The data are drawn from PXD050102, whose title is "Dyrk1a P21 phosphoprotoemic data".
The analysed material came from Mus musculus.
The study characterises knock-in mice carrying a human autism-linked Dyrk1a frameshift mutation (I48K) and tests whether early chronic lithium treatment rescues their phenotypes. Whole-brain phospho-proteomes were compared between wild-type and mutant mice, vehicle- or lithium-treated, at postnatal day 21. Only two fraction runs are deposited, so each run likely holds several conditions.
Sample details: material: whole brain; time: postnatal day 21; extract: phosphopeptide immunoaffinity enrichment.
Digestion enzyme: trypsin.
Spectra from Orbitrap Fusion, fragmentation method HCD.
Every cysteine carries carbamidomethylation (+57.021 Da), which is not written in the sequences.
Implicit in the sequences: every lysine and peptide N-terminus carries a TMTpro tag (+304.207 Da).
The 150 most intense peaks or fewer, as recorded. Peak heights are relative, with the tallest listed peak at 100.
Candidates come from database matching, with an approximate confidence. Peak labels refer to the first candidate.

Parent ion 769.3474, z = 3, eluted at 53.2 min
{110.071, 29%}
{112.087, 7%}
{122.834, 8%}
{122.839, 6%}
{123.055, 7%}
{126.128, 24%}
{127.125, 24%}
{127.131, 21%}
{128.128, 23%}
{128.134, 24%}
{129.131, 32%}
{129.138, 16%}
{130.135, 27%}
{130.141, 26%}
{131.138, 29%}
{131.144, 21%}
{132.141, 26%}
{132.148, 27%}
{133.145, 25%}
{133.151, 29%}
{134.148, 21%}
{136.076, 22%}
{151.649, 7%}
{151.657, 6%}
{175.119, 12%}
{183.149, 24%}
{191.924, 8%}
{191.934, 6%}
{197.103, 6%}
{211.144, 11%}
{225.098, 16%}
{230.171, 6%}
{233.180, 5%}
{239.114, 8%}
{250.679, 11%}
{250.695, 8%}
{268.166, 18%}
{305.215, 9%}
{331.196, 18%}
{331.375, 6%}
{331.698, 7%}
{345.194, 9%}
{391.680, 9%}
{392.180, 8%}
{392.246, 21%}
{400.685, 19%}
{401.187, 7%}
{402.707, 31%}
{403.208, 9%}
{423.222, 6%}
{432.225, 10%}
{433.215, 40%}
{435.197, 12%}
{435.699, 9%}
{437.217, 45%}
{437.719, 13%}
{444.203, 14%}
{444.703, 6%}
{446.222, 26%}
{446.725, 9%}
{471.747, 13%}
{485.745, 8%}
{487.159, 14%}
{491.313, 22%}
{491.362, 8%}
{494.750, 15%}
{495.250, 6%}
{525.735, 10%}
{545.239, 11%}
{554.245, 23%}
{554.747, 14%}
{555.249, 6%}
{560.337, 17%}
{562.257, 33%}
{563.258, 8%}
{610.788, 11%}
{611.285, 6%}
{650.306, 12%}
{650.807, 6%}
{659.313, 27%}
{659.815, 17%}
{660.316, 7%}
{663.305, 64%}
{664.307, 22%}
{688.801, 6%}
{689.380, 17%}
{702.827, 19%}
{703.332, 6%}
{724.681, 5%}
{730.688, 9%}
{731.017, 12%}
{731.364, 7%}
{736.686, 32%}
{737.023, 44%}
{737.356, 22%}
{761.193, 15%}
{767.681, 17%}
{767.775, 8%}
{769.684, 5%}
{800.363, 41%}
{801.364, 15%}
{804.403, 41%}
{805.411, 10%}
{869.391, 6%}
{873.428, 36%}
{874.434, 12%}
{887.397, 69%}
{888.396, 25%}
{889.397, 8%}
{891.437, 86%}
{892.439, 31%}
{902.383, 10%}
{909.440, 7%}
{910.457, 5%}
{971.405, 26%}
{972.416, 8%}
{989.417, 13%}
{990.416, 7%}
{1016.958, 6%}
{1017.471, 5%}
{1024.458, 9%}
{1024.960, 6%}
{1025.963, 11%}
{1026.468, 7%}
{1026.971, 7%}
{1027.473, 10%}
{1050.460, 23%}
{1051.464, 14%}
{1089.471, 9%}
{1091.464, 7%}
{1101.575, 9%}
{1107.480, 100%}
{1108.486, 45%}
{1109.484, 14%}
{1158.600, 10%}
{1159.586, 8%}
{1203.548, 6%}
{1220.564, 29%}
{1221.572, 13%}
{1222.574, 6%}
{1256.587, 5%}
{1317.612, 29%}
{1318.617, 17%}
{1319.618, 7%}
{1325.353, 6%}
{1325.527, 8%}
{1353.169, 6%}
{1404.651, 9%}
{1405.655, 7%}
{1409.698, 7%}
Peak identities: 175.119 y1 | 433.215 y4 | 562.257 y5 | 663.305 y6 | 800.363 y7 | 400.685 y7++ | 887.397 y8 | 444.203 y8++ | 1050.460 y9 | 525.735 y9++ | 1107.480 y10 | 554.245 y10++ | 1220.564 y11 | 610.788 y11++ | 1317.612 y12 | 659.313 y12++ | 1404.651 y13 | 702.827 y13++ | 392.246 b1 | 491.313 b2 | 902.383 b5 | 989.417 b6 | 1256.587 b9 | 391.680 y7-H2O++ | 869.391 y8-H2O | 435.197 y8-H2O++ | 1089.471 y10-H2O | 1203.548 y11-NH3 | 650.306 y12-H2O++ | 560.337 b3-H3PO4 | 689.380 b4-H3PO4 | 804.403 b5-H3PO4 | 891.437 b6-H3PO4 | 971.405 b6-H2O | 1101.575 b8-H3PO4 | 1158.600 b9-H3PO4 | 736.686 precursor-H3PO4+++ | 183.149 int(PL-CO) | 197.103 int(SH-CO) | 211.144 int(PL) | 225.098 int(SH) | 239.114 int(HT) | 268.166 int(PLG) | 110.071 imm(H) | 112.087 imm(R-NH3) | 136.076 imm(Y) | 305.215 cleaved tag | 126.128 tag reporter | 127.125 tag reporter | 127.131 tag reporter | 128.128 tag reporter | 128.134 tag reporter | 129.131 tag reporter | 129.138 tag reporter | 130.135 tag reporter | 130.141 tag reporter | 131.138 tag reporter | 131.144 tag reporter | 132.141 tag reporter | 132.148 tag reporter | 133.145 tag reporter | 133.151 tag reporter | 134.148 tag reporter | 392.180 y7-H2O++ M+1 | 401.187 y7++ M+1 | 435.699 y8-H2O++ M+1 | 444.703 y8++ M+1 | 554.747 y10++ M+1 | 555.249 y10++ M+2 | 563.258 y5 M+1 | 611.285 y11++ M+1 | 650.807 y12-H2O++ M+1 | 659.815 y12++ M+1 | 660.316 y12++ M+2 | 664.307 y6 M+1 | 703.332 y13++ M+1 | 737.023 precursor-H3PO4+++ M+1 | 737.356 precursor-H3PO4+++ M+2 | 801.364 y7 M+1 | 805.411 b5-H3PO4 M+1 | 888.396 y8 M+1 | 889.397 y8 M+2 | 892.439 b6-H3PO4 M+1 | 972.416 b6-H2O M+1 | 990.416 b6 M+1 | 1051.464 y9 M+1 | 1108.486 y10 M+1 | 1109.484 y10 M+2 | 1221.572 y11 M+1 | 1222.574 y11 M+2 | 1318.617 y12 M+1 | 1319.618 y12 M+2 | 1405.655 y13 M+1
Top hit: SVS(ph)EDSPLGYSHTEGNSR (confidence 0.99)
Explained intensity: 76%
Bond coverage: 13 of 17
Protein match: Probable ubiquitin carboxyl-terminal hydrolase MINDY-4 (Mindy4, Q3UQI9)
Protein positions: 308-325
Observed mass: 2305.020 Da
Residues the ladder does not order: S3-D5, G15-S17